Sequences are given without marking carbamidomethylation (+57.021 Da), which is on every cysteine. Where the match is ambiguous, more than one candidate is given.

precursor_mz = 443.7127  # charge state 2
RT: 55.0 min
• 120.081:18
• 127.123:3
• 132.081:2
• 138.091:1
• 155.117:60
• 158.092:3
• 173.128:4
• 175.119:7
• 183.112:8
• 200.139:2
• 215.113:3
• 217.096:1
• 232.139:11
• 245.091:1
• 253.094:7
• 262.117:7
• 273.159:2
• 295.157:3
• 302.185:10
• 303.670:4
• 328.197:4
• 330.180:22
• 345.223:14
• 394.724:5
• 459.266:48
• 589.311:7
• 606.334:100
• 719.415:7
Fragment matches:
175.119 y1
232.139 y2
345.223 y3
459.266 y4
606.334 y5
303.670 y5++
719.415 y6
158.092 y1-NH3
215.113 y2-NH3
328.197 y3-NH3
589.311 y5-NH3
295.157 y5-NH3++
183.112 b2-H3PO4
330.180 b3-H3PO4
253.094 a2
394.724 precursor-H3PO4++
262.117 FN internal
120.081 Imm-F
Peptide call: S(+79.97)IFNLGR [99%]
Modified residues: phosphorylation on S1 | Cleavages seen: 6 of 6 | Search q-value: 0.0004 | Measured neutral mass: 885.411 Da

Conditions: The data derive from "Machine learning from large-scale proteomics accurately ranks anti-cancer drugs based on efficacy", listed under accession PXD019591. Sample organism: Homo sapiens. For digestion, trypsin was used. MS instrument: Q Exactive Plus.